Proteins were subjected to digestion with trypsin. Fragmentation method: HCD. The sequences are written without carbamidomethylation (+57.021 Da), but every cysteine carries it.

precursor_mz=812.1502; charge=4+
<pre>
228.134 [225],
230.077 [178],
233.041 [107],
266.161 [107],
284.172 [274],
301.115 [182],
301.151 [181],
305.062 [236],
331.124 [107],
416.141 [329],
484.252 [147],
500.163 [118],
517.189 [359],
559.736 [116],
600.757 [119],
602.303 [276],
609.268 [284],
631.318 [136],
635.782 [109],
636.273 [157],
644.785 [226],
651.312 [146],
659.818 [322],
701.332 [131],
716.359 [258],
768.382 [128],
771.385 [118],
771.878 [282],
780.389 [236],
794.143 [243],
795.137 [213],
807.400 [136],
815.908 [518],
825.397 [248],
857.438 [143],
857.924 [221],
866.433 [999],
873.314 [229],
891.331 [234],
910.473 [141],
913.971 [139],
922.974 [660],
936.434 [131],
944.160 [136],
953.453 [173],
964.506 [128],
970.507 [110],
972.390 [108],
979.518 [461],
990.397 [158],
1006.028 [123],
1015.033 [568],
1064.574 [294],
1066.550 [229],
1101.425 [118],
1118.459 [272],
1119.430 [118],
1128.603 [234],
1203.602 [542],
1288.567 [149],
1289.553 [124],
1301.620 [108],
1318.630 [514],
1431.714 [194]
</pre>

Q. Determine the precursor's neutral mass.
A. It is 3244.572 Da, since (m/z − 1.00728) × 4 gives that value.

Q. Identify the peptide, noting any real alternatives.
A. DANDTGSTEVQVALLTAQIN(+0.98)HLQGHFAEHK
Confidence: 99%

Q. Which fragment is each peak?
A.
228.13 → int(VQ)
230.08 → int(ND)
266.16 → y2-H2O
284.17 → y2
301.12 → b3
301.15 → int(TAQ)
331.12 → int(NDT)
416.14 → b4
484.25 → y4
500.16 → b5-NH3
517.19 → b5
602.30 → y10^2
631.32 → y5
659.82 → y11^2
716.36 → y12^2
768.38 → y6
771.39 → y13-H2O^2
771.88 → y13-NH3^2
780.39 → y13^2
815.91 → y14^2
825.40 → y7
857.92 → y15-NH3^2
866.43 → y15^2
873.31 → b9-H2O
891.33 → b9
910.47 → y25^3
913.97 → y16-H2O^2
922.97 → y16^2
936.43 → y8-NH3
944.16 → y26^3
953.45 → y8
970.51 → y17-H2O^2
972.39 → b10-H2O
979.52 → y17^2
990.40 → b10
1006.03 → y18-H2O^2
1015.03 → y18^2
1064.57 → y19^2
1066.55 → y9
1101.43 → b11-NH3
1118.46 → b11
1128.60 → y20^2
1203.60 → y10
1288.57 → b13
1318.63 → y11
1431.71 → y12

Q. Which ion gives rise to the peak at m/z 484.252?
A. The identity of the m/z 484.252 peak is y4: the last 4 residues (AEHK), charge 1+.